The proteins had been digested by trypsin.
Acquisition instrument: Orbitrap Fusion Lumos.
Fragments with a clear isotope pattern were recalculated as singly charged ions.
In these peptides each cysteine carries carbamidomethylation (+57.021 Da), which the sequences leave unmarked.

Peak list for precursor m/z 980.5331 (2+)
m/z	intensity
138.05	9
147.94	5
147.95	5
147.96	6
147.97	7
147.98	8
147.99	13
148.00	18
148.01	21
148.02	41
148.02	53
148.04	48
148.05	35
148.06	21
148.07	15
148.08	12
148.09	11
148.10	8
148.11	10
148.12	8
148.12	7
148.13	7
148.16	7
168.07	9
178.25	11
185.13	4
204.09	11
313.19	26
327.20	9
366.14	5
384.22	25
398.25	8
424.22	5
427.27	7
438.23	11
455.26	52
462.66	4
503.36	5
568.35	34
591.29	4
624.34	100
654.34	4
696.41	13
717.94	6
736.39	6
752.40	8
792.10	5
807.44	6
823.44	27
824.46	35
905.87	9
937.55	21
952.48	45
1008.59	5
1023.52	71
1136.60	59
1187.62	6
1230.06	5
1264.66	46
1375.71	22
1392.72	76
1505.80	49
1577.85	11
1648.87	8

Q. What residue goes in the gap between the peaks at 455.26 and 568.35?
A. It works out to 113.09, which fits leucine or isoleucine (L/I) (residue mass 113.08).

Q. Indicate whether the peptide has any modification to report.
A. Yes. To be listed: a heavy SILAC label on K19.

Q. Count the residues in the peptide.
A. 19 residues.

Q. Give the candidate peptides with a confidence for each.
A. ALQAAIQQLAEAQPEATAK[Label:13C(6)15N(2)]
Certainty: 99%

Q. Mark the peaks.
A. 624.34: y6, 1392.72: y13, 1023.52: y10, 1136.60: y11, 455.26: b5, 1505.80: y14, 1264.66: y12, 952.48: y9, 824.46: b8, 568.35: b6, 823.44: y8, 313.19: b3, 384.22: b4, 1375.71: y13-17, 937.55: b9, 696.41: b7, 438.23: b5-17, 752.40: y7, 398.25: y4, 427.27: a5, 807.44: b8-17, 1008.59: b10, 185.13: b2

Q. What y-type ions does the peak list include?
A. y4, y6, y7, y8, y9, y10, y11, y12, y13 and y14.

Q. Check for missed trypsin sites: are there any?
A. Zero.

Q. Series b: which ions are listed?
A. b2, b3, b4, b5, b6, b7, b8, b9 and b10.